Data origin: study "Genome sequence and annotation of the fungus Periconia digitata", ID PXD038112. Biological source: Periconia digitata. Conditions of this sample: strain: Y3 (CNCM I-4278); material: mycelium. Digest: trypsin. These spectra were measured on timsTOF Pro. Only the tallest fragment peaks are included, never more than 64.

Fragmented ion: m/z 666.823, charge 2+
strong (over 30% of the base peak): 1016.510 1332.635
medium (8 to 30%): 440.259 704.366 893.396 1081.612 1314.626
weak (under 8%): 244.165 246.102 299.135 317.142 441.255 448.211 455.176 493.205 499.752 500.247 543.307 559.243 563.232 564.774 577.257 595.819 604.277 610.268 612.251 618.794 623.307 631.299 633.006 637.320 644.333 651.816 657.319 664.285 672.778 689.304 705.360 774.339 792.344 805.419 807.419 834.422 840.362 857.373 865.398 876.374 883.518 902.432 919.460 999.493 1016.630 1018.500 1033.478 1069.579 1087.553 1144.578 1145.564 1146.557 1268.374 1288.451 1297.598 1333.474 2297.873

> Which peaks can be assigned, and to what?
440.259: y4; 704.366: y6; 805.419: y7; 919.460: y8; 1016.510: y9; 1087.553: y10; 1144.578: y11; 623.307: y12++; 317.142: b4; 792.344: b8; 893.396: b9; 902.432: y8-NH3; 999.493: y9-NH3; 499.752: y9-H2O++; 500.247: y9-NH3++; 299.135: b4-H2O; 612.251: b7-NH3; 774.339: b8-H2O; 876.374: b9-NH3; 865.398: a9; 577.257: PNTYT internal

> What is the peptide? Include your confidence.
STGAPNTYTPPAR
Estimated confidence: near certain

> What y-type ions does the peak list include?
y4, y6, y7, y8, y9, y10, y11 and y12.

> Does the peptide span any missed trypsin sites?
None were missed.

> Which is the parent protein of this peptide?
LsmAD domain-containing protein (PDIGIT_LOCUS11403, A0A9W4ULP9), residues 337 to 349.

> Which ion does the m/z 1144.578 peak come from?
The annotation at m/z 1144.578 is y11, which stands for the last 11 residues (GAPNTYTPPAR), charge 1+.